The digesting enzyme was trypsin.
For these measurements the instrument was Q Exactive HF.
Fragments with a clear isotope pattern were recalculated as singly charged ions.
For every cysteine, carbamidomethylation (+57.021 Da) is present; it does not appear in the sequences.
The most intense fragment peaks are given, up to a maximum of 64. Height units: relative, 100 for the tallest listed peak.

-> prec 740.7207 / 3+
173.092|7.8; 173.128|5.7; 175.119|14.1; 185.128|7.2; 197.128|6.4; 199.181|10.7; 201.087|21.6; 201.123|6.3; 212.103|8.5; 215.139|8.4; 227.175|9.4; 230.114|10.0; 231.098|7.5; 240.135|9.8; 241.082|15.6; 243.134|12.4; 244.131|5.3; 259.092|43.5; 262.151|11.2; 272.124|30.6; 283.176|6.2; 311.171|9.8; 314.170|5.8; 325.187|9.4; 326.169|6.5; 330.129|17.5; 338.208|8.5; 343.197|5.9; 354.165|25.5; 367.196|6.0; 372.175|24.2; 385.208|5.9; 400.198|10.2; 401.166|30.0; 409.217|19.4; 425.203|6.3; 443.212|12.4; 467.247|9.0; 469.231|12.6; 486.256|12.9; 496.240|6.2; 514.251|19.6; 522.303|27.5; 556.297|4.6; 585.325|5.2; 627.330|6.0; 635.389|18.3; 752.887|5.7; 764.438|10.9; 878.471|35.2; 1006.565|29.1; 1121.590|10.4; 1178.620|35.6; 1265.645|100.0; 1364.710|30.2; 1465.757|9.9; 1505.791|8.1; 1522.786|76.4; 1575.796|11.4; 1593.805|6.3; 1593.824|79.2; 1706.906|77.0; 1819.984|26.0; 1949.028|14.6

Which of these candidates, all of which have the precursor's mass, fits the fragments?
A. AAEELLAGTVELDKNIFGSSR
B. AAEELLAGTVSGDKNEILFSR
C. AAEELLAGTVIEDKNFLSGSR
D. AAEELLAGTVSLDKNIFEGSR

It's B: AAEELLAGTVSGDKNEILFSR. Matched b and y ions by option: 14 for A, 22 for B, 14 for C and 15 for D.

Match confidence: 0.99
Ions assigned:
ion	m/z
int AE-CO	173.092
int TV-CO	173.128
y1	175.119
int LA	185.128
int LL-CO	199.181
int AE	201.087
int TV	201.123
int AGT-H2O	212.103
int EL-CO	215.139
int LL	227.175
int AGT	230.114
int EE-CO	231.098
int EE-H2O	241.082
int EL	243.134
a3	244.131
int EE	259.092
y2	262.151
b3	272.124
int AEE	330.129
int LAGT	343.197
int EEL-H2O	354.165
int EEL	372.175
b4	401.166
y3	409.217
int AEEL	443.212
a5	486.256
b5-H2O	496.240
b5	514.251
y4	522.303
b6	627.330
y5	635.389
y14-H2O²⁺	752.887
y6	764.438
y7	878.471
y8	1006.565
y9	1121.590
y10	1178.620
y11	1265.645
y12	1364.710
y13	1465.757
y14	1522.786
y15-H2O	1575.796
y15	1593.824
y16	1706.906
y17	1819.984
y18	1949.028